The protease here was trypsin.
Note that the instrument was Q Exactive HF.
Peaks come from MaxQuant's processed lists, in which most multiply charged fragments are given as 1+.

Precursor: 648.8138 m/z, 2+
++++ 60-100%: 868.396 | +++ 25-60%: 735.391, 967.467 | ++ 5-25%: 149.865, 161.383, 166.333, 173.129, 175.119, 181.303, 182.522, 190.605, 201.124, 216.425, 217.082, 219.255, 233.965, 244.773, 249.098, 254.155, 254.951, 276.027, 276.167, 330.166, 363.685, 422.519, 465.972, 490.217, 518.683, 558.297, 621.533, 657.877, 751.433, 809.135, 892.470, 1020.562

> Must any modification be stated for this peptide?
None.

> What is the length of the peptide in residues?
11 amino acid residues.

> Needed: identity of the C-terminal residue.
R (arginine).

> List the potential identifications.
TDIVSWFGDTR [99%]

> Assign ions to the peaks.
175.119 [y1], 217.082 [b2], 276.167 [y2], 330.166 [b3], 868.396 [y7], 967.467 [y8]

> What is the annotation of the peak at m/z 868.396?
The ion y7 accounts for m/z 868.396: the last 7 residues (SWFGDTR), charge 1+.

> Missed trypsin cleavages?
Missed cleavages: none.